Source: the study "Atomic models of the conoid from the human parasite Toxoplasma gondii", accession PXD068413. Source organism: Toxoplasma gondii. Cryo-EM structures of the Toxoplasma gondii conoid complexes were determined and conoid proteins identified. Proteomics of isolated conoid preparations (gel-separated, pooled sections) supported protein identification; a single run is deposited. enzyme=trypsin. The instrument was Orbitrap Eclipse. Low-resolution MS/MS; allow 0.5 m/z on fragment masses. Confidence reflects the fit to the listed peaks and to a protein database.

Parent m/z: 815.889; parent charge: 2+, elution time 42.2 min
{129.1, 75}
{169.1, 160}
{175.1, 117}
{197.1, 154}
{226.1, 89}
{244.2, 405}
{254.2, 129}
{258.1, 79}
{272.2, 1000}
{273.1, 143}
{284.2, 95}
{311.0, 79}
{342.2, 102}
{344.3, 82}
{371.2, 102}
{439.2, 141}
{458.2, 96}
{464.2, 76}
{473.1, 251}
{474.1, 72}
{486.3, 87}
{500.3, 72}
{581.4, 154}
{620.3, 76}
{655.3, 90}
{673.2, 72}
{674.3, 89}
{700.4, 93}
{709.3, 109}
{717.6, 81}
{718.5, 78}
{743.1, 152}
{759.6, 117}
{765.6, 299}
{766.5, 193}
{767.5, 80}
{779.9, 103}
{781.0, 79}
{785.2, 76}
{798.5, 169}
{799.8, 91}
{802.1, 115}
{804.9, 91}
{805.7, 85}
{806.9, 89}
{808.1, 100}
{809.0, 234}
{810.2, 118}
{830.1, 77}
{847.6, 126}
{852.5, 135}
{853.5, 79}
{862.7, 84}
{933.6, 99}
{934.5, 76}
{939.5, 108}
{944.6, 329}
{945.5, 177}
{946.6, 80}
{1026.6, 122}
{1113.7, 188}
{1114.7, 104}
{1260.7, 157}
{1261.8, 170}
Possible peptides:
1. SSPVFSSSSPSPPDPR - very high
Monoisotopic mass: 1629.7635 Da
Bond coverage: 7 of 15
From protein: Protoporphyrinogen oxidase (TGME49_272490, S8G9Y6)
Taxon: Toxoplasma gondii
Precursor neutral mass: 1629.763 Da
Order not fixed by the main ion series: S1-V4, P10-S11, P12-R16
Identified fragments:
| m/z | ion |
|---|---|
| 272.2 | y2 or b3 |
| 244.2 | a3 |
| 765.6 | y7 |
| 766.5 | y7 isotope |
| 1113.7 | y11 |
| 1260.7 | y12 |
| 581.4 | y5 |
| 852.5 | y8 |
| 254.2 | b3-H2O or y2-H2O |
| 1026.6 | y10 |
| 175.1 | b2 or y1 |
| 939.5 | y9 |
| 1114.7 | y11 isotope |
| 371.2 | b4 |
| 806.9 | prec-H2O^2 |
| 853.5 | y8 isotope |
| 500.3 | b5-H2O |